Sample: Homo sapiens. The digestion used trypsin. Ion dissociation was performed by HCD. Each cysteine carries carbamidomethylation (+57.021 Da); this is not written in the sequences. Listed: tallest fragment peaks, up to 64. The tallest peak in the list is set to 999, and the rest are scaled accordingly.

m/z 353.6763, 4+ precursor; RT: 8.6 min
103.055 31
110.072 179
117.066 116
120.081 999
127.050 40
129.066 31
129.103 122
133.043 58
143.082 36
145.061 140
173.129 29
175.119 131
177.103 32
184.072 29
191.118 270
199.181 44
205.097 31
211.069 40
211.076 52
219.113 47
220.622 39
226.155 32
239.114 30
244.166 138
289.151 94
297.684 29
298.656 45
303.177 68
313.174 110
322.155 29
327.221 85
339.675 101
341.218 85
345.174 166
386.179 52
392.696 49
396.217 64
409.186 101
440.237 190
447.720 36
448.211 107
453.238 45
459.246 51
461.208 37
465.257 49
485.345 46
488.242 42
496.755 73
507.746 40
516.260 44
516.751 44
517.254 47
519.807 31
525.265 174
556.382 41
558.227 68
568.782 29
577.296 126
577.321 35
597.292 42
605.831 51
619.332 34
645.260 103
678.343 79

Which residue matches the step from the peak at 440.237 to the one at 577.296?
They sit 137.059 apart, and that matches histidine (H) (residue mass 137.059).

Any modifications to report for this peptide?
No, nothing to report.

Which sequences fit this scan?
AFGSGSNLTHHQR (confidence 99%)

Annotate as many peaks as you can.
| m/z | ion |
|---|---|
| 110.072 | immonium H |
| 117.066 | int(GS-CO) |
| 120.081 | immonium F |
| 127.050 | int(GS-H2O) |
| 145.061 | int(GS) |
| 175.119 | y1 |
| 177.103 | int(FG-CO) |
| 191.118 | a2 |
| 205.097 | int(FG) |
| 219.113 | b2 |
| 220.622 | y3++ |
| 239.114 | int(TH) |
| 289.151 | y4++ |
| 303.177 | y2 |
| 339.675 | y5++ |
| 396.217 | y6++ |
| 440.237 | y3 |
| 453.238 | y7++ |
| 488.242 | y8-NH3++ |
| 496.755 | y8++ |
| 516.260 | y9-H2O++ |
| 516.751 | y9-NH3++ |
| 517.254 | y9-NH3++ M+1 |
| 525.265 | y9++ |
| 568.782 | y10++ |
| 577.296 | y4 |
| 597.292 | y11++ |
| 678.343 | y5 |